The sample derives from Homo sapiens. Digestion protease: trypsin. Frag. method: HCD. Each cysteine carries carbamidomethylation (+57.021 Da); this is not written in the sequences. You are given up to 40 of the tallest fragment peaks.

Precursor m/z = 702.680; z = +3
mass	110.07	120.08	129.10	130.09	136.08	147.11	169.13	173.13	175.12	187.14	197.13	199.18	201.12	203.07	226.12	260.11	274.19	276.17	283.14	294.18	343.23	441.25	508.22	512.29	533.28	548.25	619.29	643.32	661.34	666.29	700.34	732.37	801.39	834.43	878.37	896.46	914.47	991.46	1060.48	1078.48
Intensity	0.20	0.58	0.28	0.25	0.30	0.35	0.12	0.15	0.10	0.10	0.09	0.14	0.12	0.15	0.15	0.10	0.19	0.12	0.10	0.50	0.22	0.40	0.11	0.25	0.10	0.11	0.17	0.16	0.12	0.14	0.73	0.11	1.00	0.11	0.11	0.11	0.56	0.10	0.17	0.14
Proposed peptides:
1. IGPQHQAGSDSLLTGMAFFK selected as M+1, good
PTMs: none; Chemical formula: C94H145N25O28S; Backbone bonds with an ion: 13 of 19; From protein: CCR4-NOT transcription complex subunit 7 (CNOT7, Q9UIV1); Protein positions: 221-240; Order not fixed by the main ion series: I1-H5, G8-D10
Explained peaks: 801.39 = y7, 700.34 = y6, 120.08 = imm. F, 914.47 = y8, 294.18 = y2, 441.25 = y3, 147.11 = y1, 129.10 = y1-H2O, 512.29 = y4, 130.09 = y1-NH3, 110.07 = imm. H, 619.29 = internal-PQHQAG, 1060.48 = b11-H2O, 643.32 = y5, 173.13 = internal-SL-CO, 203.07 = internal-SD, 226.12 = internal-PQ, 1078.48 = b11, 276.17 = y2-H2O, 661.34 = b6, 201.12 = internal-SL, 896.46 = y8-H2O, 732.37 = b7, 991.46 = b10, 283.14 = internal-GPQ, 533.28 = b5, 260.11 = internal-GMA